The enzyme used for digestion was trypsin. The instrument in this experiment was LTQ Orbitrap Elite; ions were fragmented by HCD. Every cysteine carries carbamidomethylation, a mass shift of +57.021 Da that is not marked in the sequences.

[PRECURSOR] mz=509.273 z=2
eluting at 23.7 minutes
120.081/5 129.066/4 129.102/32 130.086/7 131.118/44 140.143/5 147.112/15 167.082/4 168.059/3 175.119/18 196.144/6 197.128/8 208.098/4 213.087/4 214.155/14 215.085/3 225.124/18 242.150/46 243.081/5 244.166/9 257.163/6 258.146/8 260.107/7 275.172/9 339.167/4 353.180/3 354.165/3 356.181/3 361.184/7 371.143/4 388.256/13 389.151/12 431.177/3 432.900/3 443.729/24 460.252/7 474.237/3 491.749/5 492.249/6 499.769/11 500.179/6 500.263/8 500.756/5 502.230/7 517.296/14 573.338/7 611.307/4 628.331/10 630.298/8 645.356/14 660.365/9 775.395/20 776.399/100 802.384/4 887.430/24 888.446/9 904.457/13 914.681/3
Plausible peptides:
1. LQMQELQK (confident, 99%)
Modifications: none; Molecular formula: C43H76N12O14S; Backbone bonds with an ion: 7 of 7; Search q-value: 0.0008; Residues whose order the peaks leave open: none
Peak identities: 129.102 (y1-H2O) | 130.086 (y1-NH3) | 147.112 (y1) | 214.155 (a2) | 225.124 (b2-NH3) | 242.150 (b2) | 257.163 (y2-H2O) | 258.146 (y2-NH3) | 260.107 (int QM) | 275.172 (y2) | 388.256 (y3) | 389.151 (int MQE) | 443.729 (y7-H2O++) | 500.263 (precursor-H2O++) | 500.756 (precursor-NH3++) | 502.230 (int MQEL) | 517.296 (y4) | 628.331 (y5-NH3) | 630.298 (b5) | 645.356 (y5) | 776.399 (y6) | 887.430 (y7-NH3) | 904.457 (y7)